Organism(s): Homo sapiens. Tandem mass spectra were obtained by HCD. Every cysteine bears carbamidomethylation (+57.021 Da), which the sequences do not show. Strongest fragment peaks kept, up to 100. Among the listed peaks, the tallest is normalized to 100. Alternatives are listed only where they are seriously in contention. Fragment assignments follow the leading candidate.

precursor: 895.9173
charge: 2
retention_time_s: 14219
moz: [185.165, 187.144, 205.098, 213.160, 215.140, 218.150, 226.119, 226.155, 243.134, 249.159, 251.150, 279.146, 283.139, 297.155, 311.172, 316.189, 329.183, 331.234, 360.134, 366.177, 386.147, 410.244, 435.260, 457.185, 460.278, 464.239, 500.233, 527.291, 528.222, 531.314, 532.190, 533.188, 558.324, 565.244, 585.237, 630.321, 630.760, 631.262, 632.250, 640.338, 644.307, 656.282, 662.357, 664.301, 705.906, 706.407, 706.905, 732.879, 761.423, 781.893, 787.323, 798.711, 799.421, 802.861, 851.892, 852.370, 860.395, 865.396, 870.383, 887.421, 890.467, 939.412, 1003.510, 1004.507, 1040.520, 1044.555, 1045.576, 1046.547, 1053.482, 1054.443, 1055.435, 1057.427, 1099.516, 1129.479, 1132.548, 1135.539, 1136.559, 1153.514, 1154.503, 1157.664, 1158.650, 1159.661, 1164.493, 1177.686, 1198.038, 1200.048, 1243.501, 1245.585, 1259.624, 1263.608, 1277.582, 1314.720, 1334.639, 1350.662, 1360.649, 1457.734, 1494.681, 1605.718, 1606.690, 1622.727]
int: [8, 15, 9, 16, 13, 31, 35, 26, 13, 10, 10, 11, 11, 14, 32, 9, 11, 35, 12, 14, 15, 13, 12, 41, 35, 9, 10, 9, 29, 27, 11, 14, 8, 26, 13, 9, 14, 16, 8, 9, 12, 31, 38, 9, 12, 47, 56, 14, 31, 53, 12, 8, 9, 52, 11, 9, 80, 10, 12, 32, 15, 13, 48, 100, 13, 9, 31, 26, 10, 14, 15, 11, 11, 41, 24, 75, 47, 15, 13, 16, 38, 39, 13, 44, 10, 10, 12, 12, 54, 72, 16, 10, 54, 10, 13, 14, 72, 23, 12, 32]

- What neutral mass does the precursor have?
  1789.820 Da, which is the difference m/z − 1.00728 multiplied by 2.

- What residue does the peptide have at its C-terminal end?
  Lysine, symbol K.

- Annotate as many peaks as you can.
  internal-EL-CO at 215.140 | y2 at 218.150 | internal-PQ at 226.119 | internal-EL at 243.134 | b3-H2O at 279.146 | b3 at 297.155 | y3 at 331.234 | internal-QCA at 360.134 | internal-PQC at 386.147 | b4 at 457.185 | y4 at 460.278 | b5 at 528.222 | y5 at 531.314 | b6 at 656.282 | y6 at 662.357 | y7 at 761.423 | b7 at 787.323 | y14-H2O(2+) at 802.861 | y15-NH3(2+) at 851.892 | y15(2+) at 860.395 | y8 at 890.467 | y9 at 1004.507 | b10 at 1129.479 | y10 at 1135.539 | b11-NH3 at 1243.501 | y11-H2O at 1245.585 | y11 at 1263.608 | y12 at 1334.639 | y13 at 1494.681 | y14-NH3 at 1605.718 | y14 at 1622.727

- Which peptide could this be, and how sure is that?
  APQCAQMNEVMAELAK (0.99)